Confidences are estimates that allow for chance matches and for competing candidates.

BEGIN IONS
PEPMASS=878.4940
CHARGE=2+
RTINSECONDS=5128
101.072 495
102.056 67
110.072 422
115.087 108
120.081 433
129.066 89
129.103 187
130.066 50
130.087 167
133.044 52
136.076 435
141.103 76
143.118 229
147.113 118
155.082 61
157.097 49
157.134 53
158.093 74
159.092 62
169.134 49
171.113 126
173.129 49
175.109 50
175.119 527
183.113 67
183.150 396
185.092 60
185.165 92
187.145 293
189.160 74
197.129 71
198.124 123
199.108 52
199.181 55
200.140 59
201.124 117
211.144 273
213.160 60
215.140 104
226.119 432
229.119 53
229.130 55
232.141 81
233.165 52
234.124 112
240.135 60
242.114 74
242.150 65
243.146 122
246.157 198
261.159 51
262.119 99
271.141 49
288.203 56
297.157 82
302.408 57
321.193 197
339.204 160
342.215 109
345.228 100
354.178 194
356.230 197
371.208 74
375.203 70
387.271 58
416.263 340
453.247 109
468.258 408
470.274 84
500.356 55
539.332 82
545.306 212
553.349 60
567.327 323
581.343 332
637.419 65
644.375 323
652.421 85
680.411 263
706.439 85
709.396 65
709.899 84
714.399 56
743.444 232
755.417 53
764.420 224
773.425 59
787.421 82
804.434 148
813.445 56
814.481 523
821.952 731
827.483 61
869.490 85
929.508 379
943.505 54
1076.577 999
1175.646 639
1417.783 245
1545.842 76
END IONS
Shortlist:
  LPQK[+114.0429]VFDAVVEAVAR (99%)
Monoisotopic mass: 1754.9679 Da; Explained intensity: 68%; Bonds covered: 14 of 14; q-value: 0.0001; From protein: Beta-secretase 2 (BACE2, Q9Y5Z0); Position in protein: 311-325; Protein's organism: Homo sapiens; Measured neutral mass: 1754.973 Da; Order taken from the database: none
Fragment annotation:
175.119	y1
246.157	y2
345.228	y3
416.263	y4
545.306	y5
644.375	y6
743.444	y7
814.481	y8
929.508	y9
1076.577	y10
1175.646	y11
1417.783	y12
709.396	y12 2+
1545.842	y13
773.425	y13 2+
821.952	y14 2+
211.144	b2
339.204	b3
581.343	b4
680.411	b5
827.483	b6
158.093	y1-NH3
229.130	y2-NH3
764.420	y13-H2O 2+
813.445	y14-NH3 2+
321.193	b3-H2O
183.150	a2
553.349	a4
652.421	a5
869.490	precursor-H2O 2+
143.118	AV-CO internal
171.113	AV internal
198.124	PQ-CO internal
201.124	VE-CO internal
226.119	PQ internal
229.119	VE internal
242.150	AVA internal
342.215	K[+114.0429]V internal
371.208	QK[+114.0429] internal
468.258	PQK[+114.0429] internal
470.274	QK[+114.0429]V internal
567.327	PQK[+114.0429]V internal
714.399	PQK[+114.0429]VF internal
101.072	imm Q
102.056	imm E
120.081	imm F
709.899	y12 2+ M+1

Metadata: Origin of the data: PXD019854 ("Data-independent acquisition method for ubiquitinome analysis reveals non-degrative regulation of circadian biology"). Source species: Homo sapiens. Sample conditions: strain: U2OS; material: cells; treatment: MG132 (proteasome inhibitor); dose: 10 µM; time: 4 h; medium: DMEM with 10% fetal bovine serum; extract: diGly (K-ε-GG) antibody enrichment; fraction: pool P2. The proteins had been digested by trypsin. The fragmentation method was HCD, and the measurements were made on Q Exactive.